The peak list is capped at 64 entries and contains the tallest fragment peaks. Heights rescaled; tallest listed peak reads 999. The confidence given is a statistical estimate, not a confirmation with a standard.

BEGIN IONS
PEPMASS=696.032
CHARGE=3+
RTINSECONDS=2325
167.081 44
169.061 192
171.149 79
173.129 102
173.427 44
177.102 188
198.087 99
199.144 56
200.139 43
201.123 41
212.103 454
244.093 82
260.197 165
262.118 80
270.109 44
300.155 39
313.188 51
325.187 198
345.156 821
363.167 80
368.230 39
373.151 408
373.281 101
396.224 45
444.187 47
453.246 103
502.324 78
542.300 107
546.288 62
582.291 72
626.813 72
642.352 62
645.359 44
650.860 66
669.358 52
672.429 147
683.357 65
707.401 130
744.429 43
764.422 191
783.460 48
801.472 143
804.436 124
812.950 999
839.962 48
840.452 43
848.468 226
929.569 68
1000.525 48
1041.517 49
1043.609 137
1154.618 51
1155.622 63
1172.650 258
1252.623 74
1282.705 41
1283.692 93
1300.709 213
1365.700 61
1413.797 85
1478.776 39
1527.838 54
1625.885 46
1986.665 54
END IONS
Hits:
#1 EGGFAPNIQENKEGLELLK (prob. 99%)
Modified residues: none; Calculated monoisotopic mass: 2085.0742 Da; Intensity explained: 67%; Cleavages seen: 14 of 18; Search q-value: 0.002
Peak identities: 169.06 -> b2-H2O, 212.10 -> int. PN, 244.09 -> b3, 260.20 -> y2, 262.12 -> int. GGF, 300.16 -> int. EGL, 325.19 -> int. PNI, 373.15 -> b4-H2O, 373.28 -> y3, 396.22 -> int. APNI, 444.19 -> b5-H2O, 453.25 -> int. PNIQ, 502.32 -> y4, 582.29 -> int. PNIQE, 642.35 -> y11-NH3^2, 650.86 -> y11^2, 672.43 -> y6, 707.40 -> y12^2, 764.42 -> y13^2, 783.46 -> y7-H2O, 801.47 -> y7, 804.44 -> y14-NH3^2, 812.95 -> y14^2, 839.96 -> y15-NH3^2, 848.47 -> y15^2, 929.57 -> y8, 1043.61 -> y9, 1155.62 -> y10-NH3, 1172.65 -> y10, 1282.71 -> y11-H2O, 1283.69 -> y11-NH3, 1300.71 -> y11, 1413.80 -> y12, 1527.84 -> y13

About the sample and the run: The digesting enzyme was trypsin. Acquisition: HCD on Orbitrap Fusion.